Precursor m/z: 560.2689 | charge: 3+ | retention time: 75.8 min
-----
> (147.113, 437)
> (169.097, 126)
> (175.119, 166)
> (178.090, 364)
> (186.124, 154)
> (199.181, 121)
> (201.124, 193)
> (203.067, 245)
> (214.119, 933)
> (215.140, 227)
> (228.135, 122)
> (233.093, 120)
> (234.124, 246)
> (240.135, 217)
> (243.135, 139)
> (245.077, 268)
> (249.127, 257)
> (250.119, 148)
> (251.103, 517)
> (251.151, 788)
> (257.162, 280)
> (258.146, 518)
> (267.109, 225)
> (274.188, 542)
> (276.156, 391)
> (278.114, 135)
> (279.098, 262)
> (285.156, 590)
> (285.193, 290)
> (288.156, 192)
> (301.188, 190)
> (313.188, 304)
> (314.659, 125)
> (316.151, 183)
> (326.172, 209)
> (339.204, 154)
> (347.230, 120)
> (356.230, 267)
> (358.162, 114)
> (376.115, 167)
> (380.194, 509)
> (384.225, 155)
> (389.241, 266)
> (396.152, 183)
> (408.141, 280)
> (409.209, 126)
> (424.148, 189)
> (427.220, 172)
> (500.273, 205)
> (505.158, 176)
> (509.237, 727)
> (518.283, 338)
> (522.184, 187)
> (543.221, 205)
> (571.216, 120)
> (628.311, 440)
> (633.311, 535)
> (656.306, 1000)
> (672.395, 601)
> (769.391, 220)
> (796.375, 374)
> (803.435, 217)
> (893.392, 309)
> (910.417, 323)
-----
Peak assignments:
  147.113 y_1 +K
  276.156 y_2 +E
  389.241 y_3 +I
  518.283 y_4 +E
  633.311 y_5 +D
  796.375 y_6 +Y
  910.417 y_7 +N
  251.151 b_2 +LH
  380.194 b_3 +E
  509.237 b_4 +E
  656.306 b_5 +F
  769.391 b_6 +L
  258.146 y_2-H2O
  500.273 y_4-H2O
  893.392 y_7-NH3
  628.311 a_5
  358.162 int DEI
  396.152 int HEE
  408.141 int YDE
  522.184 int NYDE
  543.221 int HEEF
Call: LHEEFLNYDEIEK
Reliability: 0.99
Alternative assignments: none
Theoretical neutral mass: 1677.7886 Da
Precursor mass error: -2.2 ppm
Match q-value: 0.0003

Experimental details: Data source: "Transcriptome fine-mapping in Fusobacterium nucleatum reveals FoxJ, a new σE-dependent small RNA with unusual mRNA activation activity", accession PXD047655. The specimen is from Fusobacterium nucleatum subsp. nucleatum ATCC 23726. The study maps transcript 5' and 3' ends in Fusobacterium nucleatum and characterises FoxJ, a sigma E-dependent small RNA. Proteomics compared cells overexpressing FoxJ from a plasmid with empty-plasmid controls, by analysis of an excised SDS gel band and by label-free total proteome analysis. Experimental condition: strain: ATCC 23726; material: cells; genome: NZ_CP028109.1. For digestion, trypsin was used. Tandem mass spectra were obtained on Orbitrap Fusion by means of HCD fragmentation.